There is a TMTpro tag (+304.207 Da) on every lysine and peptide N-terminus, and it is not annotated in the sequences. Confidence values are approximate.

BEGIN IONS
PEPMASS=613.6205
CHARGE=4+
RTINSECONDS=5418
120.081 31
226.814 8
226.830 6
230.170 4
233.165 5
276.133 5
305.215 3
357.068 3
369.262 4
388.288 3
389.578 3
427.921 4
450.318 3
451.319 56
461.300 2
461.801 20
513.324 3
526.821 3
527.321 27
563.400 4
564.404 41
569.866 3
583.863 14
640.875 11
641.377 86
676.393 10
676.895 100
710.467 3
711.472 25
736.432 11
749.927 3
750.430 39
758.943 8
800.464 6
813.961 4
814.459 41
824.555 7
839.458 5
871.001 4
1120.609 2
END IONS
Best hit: KGQMLDAFQLFLK - 0.99
PTMs: only the fixed ones | Mass error: -0.5 ppm | Explained intensity: 81% | Species: Bdellovibrio bacteriovorus | Precursor neutral mass: 2450.453 Da
Fragment matches: imm. F = 120.081, internal FQ = 276.133, cleaved tag = 305.215, b1^2 = 369.262, y1 = 451.319, b3^2 = 461.801, b4^2 = 527.321, y2 = 564.404, b5^2 = 583.863, b6^2 = 641.377, b7^2 = 676.895, y3 = 711.472, b8^2 = 750.430, b9^2 = 814.459, y4 = 824.555, b10^2 = 871.001

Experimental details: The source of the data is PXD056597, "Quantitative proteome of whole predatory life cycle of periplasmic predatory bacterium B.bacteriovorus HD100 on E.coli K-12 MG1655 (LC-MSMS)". Organism of origin: Bdellovibrio bacteriovorus HD100. Experimental condition: strain: HD100 and K-12 MG1655; material: cell pellet; genotype: wild type; medium: Ca/HEPES buffer. Proteins were proteolysed with trypsin. Spectrometer: Orbitrap Fusion Lumos.